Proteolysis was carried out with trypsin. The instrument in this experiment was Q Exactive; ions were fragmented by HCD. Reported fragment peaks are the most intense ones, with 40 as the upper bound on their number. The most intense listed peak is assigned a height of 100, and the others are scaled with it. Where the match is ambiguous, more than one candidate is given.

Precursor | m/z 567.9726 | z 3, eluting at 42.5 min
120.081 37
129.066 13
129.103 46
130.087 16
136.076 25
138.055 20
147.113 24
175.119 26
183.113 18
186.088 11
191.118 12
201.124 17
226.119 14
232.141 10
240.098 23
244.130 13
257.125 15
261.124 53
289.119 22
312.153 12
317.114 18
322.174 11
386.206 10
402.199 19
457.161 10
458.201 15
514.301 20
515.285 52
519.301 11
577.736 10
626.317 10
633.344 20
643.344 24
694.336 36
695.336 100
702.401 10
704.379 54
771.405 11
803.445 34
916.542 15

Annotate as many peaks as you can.
y1 147.113, y4 519.301, y5 633.344, y6 704.379, y7 803.445, b2 244.130, b4 402.199, b5 515.285, b6 643.344, b6^2+ 322.174, b7 771.405, b7^2+ 386.206, y1-H2O 129.103, y1-NH3 130.087, y2-NH3 261.124, b2-H2O 226.119, b6-NH3 626.317, int. AN 186.088, int. QQ 257.125

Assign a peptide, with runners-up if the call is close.
KDSAIQQQVANLQMK, almost certain

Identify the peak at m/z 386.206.
m/z 386.206: b7^2+, the first 7 residues (KDSAIQQ), charge 2+.